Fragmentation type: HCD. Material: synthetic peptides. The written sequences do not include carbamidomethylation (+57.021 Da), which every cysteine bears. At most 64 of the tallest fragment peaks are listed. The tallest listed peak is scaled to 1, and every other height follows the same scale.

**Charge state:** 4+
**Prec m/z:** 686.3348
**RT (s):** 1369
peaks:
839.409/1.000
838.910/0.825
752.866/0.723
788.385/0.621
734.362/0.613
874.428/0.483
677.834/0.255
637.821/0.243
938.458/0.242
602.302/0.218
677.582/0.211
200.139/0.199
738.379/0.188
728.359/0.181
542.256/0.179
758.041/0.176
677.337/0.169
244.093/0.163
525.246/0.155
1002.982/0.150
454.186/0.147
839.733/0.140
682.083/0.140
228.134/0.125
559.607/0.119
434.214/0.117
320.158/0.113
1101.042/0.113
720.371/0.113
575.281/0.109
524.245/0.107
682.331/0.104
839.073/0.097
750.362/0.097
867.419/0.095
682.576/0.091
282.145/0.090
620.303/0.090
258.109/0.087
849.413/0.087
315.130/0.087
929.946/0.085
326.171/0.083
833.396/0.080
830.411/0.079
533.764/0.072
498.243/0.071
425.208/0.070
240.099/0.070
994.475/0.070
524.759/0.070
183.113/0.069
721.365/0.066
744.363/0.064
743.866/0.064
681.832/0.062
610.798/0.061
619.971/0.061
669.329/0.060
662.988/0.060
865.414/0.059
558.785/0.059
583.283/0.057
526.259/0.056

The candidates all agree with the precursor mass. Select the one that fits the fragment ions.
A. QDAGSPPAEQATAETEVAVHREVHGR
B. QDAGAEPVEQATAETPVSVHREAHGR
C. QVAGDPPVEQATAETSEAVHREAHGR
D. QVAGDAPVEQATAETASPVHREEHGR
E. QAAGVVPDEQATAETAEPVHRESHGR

Answer: D
Matches (b and y ions) = 2 for A, 2 for B, 3 for C, 20 for D and 12 for E.

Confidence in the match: 99%
Assignments: 498.243 y4; 558.785 y9++; 602.302 y10++; 637.821 y11++; 752.866 y13++; 788.385 y14++; 838.910 y15++; 559.607 y15+++; 874.428 y16++; 583.283 y16+++; 938.458 y17++; 1002.982 y18++; 1101.042 y20++; 734.362 y20+++; 758.041 y21+++; 839.073 y24+++; 228.134 b2; 542.256 b6; 738.379 b8; 867.419 b9; 743.866 y13-H2O++; 865.414 y16-H2O++; 929.946 y17-NH3++; 994.475 y18-NH3++; 282.145 b3-NH3; 524.245 b6-H2O; 720.371 b8-H2O; 849.413 b9-H2O; 200.139 a2; 681.832 p-H2O++++; 682.083 p-NH3++++; 240.099 internal EQ-H2O; 244.093 internal AGD; 258.109 internal EQ; 315.130 internal AGDA; 326.171 internal PVE; 682.331 p-NH3++++ iso1; 682.576 p-NH3++++ iso2; 744.363 y13-H2O++ iso1; 839.409 y15++ iso1